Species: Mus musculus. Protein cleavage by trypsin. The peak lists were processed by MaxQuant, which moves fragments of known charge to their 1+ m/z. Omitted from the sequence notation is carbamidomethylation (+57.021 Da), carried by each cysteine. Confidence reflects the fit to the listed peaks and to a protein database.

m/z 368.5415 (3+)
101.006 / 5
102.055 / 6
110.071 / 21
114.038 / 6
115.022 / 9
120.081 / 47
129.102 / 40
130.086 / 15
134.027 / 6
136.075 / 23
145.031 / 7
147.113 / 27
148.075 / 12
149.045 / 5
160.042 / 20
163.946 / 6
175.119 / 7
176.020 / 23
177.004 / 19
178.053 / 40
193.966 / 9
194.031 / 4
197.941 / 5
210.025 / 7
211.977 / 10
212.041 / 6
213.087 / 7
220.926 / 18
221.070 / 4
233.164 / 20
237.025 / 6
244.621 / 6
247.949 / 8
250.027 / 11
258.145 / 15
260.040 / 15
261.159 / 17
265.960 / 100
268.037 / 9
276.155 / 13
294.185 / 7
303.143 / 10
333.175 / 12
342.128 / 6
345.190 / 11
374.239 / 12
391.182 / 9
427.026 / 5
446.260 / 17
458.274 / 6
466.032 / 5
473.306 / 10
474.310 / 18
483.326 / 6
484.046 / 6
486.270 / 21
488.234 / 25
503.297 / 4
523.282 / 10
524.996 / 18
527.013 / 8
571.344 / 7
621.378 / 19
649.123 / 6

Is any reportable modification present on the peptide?
No, there is none to report.

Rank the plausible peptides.
KIFNIPDEK (0.99)

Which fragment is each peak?
102.055  immonium E
120.081  immonium F
129.102  y(1)-H2O
130.086  y(1)-NH3
147.113  y(1)
244.621  y(4)^2+
258.145  y(2)-H2O
276.155  y(2)
342.128  int PDE
391.182  y(3)
486.270  b(4)-NH3
488.234  y(4)
503.297  b(4)